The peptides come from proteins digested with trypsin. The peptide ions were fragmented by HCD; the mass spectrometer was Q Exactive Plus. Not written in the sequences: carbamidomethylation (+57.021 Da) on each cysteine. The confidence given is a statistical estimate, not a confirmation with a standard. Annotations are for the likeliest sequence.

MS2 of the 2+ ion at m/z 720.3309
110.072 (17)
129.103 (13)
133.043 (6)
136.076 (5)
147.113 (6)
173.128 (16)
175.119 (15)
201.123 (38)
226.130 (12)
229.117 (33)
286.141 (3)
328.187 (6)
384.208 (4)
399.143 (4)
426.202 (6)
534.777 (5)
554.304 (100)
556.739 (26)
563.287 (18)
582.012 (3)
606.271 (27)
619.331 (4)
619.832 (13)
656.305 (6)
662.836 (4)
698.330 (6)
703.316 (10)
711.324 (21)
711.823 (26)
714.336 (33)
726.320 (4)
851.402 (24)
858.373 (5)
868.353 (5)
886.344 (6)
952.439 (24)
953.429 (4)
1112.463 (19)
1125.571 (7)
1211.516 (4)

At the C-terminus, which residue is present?
R, arginine.

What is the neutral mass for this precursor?
The value is 1438.647 Da, the product of (m/z − 1.00728) and 2.

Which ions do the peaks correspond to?
175.119 -> y1 +R | 554.304 -> y5 | 714.336 -> y6 +C | 851.402 -> y7 +H | 426.202 -> y7^2 | 952.439 -> y8 +T | 1112.463 -> y9 +C | 556.739 -> y9^2 | 606.271 -> y10^2 +V | 229.117 -> b2 +EV | 328.187 -> b3 +V | 726.320 -> b6 +CTH | 886.344 -> b7 +C | 868.353 -> b7-18 | 201.123 -> a2 | 698.330 -> a6 | 711.324 -> prec-18^2 | 711.823 -> prec-17^2 | 399.143 -> int. CTH | 110.072 -> imm H | 133.043 -> imm C(cam)

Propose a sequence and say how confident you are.
EVVCTHCPPGQR, 99%

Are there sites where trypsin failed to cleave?
Zero missed sites.

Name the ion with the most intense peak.
It is y5 at m/z 554.304: the last 5 residues (PPGQR), charge 1+.

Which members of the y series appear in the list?
y1, y5, y6, y7, y8, y9 and y10.

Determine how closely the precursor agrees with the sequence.
The mass error is +1.9 ppm, as the calculated m/z is 720.3296.